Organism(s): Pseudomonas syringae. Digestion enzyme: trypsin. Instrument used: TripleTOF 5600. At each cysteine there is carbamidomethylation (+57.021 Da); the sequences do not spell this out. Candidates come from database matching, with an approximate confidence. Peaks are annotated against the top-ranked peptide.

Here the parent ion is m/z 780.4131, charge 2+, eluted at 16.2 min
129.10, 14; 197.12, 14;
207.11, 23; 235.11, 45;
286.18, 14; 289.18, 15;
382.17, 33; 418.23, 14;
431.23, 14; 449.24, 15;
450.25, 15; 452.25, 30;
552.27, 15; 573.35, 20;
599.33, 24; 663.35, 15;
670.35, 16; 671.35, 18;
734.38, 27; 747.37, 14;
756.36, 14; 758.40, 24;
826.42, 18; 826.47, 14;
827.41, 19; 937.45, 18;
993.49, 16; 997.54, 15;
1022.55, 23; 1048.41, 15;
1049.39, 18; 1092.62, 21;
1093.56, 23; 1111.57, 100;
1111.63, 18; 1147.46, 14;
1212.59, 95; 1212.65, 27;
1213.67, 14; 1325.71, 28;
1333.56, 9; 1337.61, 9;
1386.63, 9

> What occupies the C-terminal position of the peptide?
That is lysine (K).

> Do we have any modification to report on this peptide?
None.

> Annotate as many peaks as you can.
207.11 [a2+] | 235.11 [b2+] | 286.18 [AIT internal] | 289.18 [y3+] | 382.17 [AFY internal] | 431.23 [b4-H2O+] | 449.24 [b4+] | 452.25 [y4+] | 599.33 [y5+] | 663.35 [y13++] | 670.35 [y6+] | 734.38 [b7+] | 1093.56 [y11-H2O+] | 1111.57 [y11+] | 1325.71 [y13+]

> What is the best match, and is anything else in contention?
YAITDGLGVAFYAAK (99%)

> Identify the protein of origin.
Outer membrane porin (Psyr_1400, Q4ZWM1), residues 214 to 228.